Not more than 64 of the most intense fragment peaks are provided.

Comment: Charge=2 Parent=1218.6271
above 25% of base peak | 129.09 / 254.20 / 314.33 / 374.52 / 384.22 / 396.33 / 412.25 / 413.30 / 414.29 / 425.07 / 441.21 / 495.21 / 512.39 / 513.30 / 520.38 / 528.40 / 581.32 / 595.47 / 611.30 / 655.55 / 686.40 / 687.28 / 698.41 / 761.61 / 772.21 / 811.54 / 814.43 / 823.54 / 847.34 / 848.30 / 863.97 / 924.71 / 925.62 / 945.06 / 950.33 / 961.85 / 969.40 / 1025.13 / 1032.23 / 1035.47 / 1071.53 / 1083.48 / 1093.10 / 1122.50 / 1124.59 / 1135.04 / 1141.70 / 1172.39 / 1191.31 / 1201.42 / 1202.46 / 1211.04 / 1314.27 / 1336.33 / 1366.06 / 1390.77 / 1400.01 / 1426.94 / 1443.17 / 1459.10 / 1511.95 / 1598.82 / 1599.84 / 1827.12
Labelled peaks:
y4: 520.38
y6 +QL: 761.61
y7 +Y: 924.71
y9 +SI: 1124.59
b2 +AG: 129.09
b4 +AN: 314.33
b6 +VV: 512.39
b7 +V: 611.30
b12: 1141.70
b5-NH3: 396.33
y7 isotope: 925.62
Call: AGANVVVLDSSQGNSIYQLEMIK
Assignment confidence: 99%
Not ruled out: nothing close
PTMs: none; Calculated monoisotopic mass: 2435.2366 Da; Mass error: +1.2 ppm; Explained intensity: 19%; Cleavages seen: 9 of 22; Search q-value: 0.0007; Neutral mass: 2435.240 Da

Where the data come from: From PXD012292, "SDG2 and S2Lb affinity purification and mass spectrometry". Sampled organism(s): Arabidopsis thaliana. The enzyme used for digestion was trypsin. Acquisition was done on Orbitrap Fusion. Fragment tolerance: 0.5 m/z.